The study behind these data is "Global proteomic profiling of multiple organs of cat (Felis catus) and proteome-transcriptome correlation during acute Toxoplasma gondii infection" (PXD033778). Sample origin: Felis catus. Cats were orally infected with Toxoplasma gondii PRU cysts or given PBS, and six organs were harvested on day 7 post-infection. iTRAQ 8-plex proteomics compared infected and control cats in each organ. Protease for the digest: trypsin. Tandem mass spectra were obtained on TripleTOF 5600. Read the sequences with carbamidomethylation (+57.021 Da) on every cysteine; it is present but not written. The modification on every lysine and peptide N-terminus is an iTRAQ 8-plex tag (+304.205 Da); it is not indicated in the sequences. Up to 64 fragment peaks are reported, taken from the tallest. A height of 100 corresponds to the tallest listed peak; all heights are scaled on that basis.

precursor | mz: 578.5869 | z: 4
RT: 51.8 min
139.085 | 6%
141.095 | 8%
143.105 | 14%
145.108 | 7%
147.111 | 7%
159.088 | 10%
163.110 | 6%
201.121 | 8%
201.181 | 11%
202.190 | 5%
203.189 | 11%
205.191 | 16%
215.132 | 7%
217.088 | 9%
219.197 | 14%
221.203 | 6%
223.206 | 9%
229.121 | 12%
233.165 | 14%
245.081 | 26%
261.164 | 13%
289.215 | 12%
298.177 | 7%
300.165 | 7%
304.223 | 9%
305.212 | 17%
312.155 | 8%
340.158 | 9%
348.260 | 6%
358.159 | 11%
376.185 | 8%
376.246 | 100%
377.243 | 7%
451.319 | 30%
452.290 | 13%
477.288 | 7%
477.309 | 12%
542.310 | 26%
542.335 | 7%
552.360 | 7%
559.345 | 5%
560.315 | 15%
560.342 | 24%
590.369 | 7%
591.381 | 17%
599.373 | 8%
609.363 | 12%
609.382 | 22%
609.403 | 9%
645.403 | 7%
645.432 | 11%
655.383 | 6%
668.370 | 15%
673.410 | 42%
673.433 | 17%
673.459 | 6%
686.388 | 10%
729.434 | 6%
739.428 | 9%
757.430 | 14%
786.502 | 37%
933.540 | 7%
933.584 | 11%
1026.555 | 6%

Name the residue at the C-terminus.
K = lysine.

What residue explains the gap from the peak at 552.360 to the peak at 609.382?
Gap of 57.022 observed, consistent with residue mass 57.021 for glycine (G).

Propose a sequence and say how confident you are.
APSIIFIDELDAIGTK
ID confidence: 99%

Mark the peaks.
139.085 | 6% ?
141.095 | 8% ?
143.105 | 14% ?
145.108 | 7% ?
147.111 | 7% ?
159.088 | 10% ?
163.110 | 6% ?
201.121 | 8% ?
201.181 | 11% ?
202.190 | 5% ?
203.189 | 11% ?
205.191 | 16% ?
215.132 | 7% ?
217.088 | 9% ?
219.197 | 14% ?
221.203 | 6% ?
223.206 | 9% ?
229.121 | 12% ?
233.165 | 14% ?
245.081 | 26% ?
261.164 | 13% ?
289.215 | 12% ?
298.177 | 7% internal PSI
300.165 | 7% ?
304.223 | 9% ?
305.212 | 17% tag ion
312.155 | 8% ?
340.158 | 9% ?
348.260 | 6% a1+
358.159 | 11% internal IDE
376.185 | 8% internal FID
376.246 | 100% b1+
377.243 | 7% ?
451.319 | 30% y1+
452.290 | 13% ?
477.288 | 7% ?
477.309 | 12% ?
542.310 | 26% ?
542.335 | 7% b3-H2O+
552.360 | 7% y2+
559.345 | 5% ?
560.315 | 15% ?
560.342 | 24% b3+
590.369 | 7% ?
591.381 | 17% y3-H2O+
599.373 | 8% ?
609.363 | 12% ?
609.382 | 22% y3+
609.403 | 9% ?
645.403 | 7% ?
645.432 | 11% ?
655.383 | 6% ?
668.370 | 15% ?
673.410 | 42% b4+
673.433 | 17% ?
673.459 | 6% ?
686.388 | 10% ?
729.434 | 6% ?
739.428 | 9% ?
757.430 | 14% ?
786.502 | 37% b5+
933.540 | 7% ?
933.584 | 11% b6+
1026.555 | 6% ?

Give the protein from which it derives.
AAA+ ATPase domain-containing protein (PSMC3, A0ABI7ZBW6), residues 279 to 294.

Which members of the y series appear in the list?
y1, y2 and y3.

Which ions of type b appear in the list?
b1, b3, b4, b5 and b6.

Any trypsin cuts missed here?
It has none.